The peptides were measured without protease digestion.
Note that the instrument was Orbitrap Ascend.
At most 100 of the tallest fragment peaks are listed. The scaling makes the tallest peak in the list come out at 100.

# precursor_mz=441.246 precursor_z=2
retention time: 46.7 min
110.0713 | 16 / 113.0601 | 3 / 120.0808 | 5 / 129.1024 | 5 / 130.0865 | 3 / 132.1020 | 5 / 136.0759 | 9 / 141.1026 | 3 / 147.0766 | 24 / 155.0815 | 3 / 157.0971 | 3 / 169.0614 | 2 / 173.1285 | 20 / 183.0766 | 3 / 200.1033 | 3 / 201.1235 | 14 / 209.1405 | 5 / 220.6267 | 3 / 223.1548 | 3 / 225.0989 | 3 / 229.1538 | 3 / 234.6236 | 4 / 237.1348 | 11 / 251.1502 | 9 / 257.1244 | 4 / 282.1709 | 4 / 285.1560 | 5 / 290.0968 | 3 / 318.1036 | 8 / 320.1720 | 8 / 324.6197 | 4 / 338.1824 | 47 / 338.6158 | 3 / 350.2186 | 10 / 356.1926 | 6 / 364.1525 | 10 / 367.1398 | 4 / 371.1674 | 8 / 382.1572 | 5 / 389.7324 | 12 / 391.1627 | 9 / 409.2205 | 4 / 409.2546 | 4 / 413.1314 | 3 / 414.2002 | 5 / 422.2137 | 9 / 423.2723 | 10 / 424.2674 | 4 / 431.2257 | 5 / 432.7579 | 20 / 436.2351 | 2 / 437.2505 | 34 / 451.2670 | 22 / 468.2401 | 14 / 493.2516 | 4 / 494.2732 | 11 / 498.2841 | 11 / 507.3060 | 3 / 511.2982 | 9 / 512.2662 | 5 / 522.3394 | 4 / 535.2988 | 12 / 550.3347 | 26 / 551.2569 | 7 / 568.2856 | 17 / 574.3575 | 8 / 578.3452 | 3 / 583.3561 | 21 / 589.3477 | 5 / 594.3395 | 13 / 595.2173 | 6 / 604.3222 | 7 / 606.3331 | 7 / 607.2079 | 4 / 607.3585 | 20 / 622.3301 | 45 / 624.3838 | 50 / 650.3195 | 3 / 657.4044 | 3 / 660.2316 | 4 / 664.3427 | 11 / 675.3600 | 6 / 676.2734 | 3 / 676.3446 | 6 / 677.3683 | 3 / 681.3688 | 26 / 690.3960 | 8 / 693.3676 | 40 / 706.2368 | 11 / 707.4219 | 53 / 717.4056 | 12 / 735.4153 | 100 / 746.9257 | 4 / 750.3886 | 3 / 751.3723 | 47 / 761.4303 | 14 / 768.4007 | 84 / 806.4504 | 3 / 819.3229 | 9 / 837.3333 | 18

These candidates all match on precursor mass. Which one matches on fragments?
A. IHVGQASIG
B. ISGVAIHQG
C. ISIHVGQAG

Candidate C, ISIHVGQAG.

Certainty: 0.99
Interpreted peaks:
  110.0713 Imm-H
  147.0766 y2
  173.1285 a2
  201.1235 b2
  257.1244 y3-H2O
  285.1560 internal-VGQ
  320.1720 internal-SIH-H2O
  338.1824 internal-SIH
  350.2186 internal-IHV
  356.1926 internal-VGQA
  414.2002 y5-NH3
  422.2137 internal-HVGQ
  423.2723 a4
  431.2257 y5
  437.2505 internal-SIHV
  451.2670 b4
  522.3394 a5
  550.3347 b5
  551.2569 y6-NH3
  568.2856 y6
  589.3477 b6-H2O
  607.3585 b6
  664.3427 y7-NH3
  681.3688 y7
  707.4219 a7
  717.4056 b7-H2O
  735.4153 b7
  750.3886 y8-H2O
  751.3723 y8-NH3
  768.4007 y8
  806.4504 b8